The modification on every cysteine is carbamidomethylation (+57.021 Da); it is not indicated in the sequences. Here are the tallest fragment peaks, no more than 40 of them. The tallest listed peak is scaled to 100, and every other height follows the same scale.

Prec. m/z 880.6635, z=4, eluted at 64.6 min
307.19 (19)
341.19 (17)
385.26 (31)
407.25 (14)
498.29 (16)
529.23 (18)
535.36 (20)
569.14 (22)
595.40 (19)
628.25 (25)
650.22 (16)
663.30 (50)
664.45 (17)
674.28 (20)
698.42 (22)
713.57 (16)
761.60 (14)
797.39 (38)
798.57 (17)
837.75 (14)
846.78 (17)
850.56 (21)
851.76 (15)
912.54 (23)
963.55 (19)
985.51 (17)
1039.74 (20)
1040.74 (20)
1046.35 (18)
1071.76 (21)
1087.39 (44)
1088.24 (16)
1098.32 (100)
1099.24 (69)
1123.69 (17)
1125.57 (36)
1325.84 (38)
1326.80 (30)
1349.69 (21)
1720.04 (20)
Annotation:
1098.32: y19++
663.30: y5
797.39: b7
1325.84: b12
1125.57: y9
385.26: b3
1326.80: b12 iso1
912.54: b8
698.42: b6
535.36: y4
1720.04: y15
307.19: y2
664.45: y5 iso1
798.57: b7 iso1
498.29: b4
Plausible peptides:
- SHCIAEVDKDAVPENLPPLTADFAEDKEVCK plus a sodium ion in place of a proton (+21.982 Da), site not determined (confidence 40%)
Observed mass: 3518.625 Da

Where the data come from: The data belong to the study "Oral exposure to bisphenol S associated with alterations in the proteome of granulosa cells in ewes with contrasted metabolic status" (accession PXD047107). In terms of species, the sample is from Ovis aries. The study examines how chronic oral bisphenol S exposure (0 or 50 µg/kg/day) affects the granulosa cell proteome of ewes on restricted or well-fed diets, in a 2x2 design with 4 pooled biological replicates per group. Sample details: strain: Ile-de-France; material: granulosa cells from preovulatory follicles; fraction: gel band 2. The digestion used trypsin. What were the spectra measured on? LTQ Orbitrap Velos. MS2 resolution: low (0.5 m/z tolerance).